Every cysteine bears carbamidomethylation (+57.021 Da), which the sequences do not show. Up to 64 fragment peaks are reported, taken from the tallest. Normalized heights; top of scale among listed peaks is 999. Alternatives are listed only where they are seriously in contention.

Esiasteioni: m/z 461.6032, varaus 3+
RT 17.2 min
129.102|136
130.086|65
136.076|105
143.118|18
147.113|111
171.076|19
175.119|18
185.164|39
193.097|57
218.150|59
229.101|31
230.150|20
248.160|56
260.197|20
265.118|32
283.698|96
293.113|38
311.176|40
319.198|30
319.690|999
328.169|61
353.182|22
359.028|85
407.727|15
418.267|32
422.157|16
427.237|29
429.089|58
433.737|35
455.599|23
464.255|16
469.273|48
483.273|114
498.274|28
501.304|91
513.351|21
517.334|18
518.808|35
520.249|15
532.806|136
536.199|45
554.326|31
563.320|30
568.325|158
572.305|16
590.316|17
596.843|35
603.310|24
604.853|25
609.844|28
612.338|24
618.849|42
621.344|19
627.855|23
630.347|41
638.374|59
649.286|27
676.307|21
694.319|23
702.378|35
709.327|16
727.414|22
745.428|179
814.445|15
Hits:
#1 LRRPDPMVVATK [very strong, 99%]
Mods: none | Error: +1.0 ppm | Matched intensity: 64% | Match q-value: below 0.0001 | Order not shown by the fragments: L1-D5, P6-M7
Fragment assignments:
129.102  y1-H2O
130.086  y1-NH3
147.113  y1
229.101  PM internal
230.150  y2-H2O
248.160  y2
311.176  b5-NH3++
319.198  y3
319.690  b5++
328.169  PMV internal
418.267  y4
427.237  PMVV internal
433.737  b7++
455.599  precursor-H2O+++
483.273  b8++
498.274  PMVVA internal
517.334  y5
532.806  b9++
568.325  b10++
609.844  b11-H2O++
618.849  b11++
621.344  b5-NH3
638.374  b5
727.414  y7-H2O
745.428  y7

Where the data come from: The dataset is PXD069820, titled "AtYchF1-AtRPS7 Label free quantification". The sample originates from Arabidopsis thaliana. Experimental condition: material: whole seedlings; time: 11 days old. The sample was digested using trypsin. Spectra were recorded on Orbitrap Fusion Lumos using HCD fragmentation.